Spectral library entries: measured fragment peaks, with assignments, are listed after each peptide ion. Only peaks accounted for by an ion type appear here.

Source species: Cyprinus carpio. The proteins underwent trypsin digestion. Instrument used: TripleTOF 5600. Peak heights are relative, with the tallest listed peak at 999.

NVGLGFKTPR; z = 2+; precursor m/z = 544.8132
120.08	98	immonium F
186.13	200	a2
214.12	277	b2
271.14	177	b3
353.21	79	y6++
373.21	115	y3
434.24	77	int. GFKT
438.26	178	y8++
501.32	79	y4
536.31	23	p-NH3++
648.37	77	y5
688.37	60	y6-NH3
705.40	878	y6
818.49	177	y7
875.51	999	y8
Estimated confidence: confident, 99%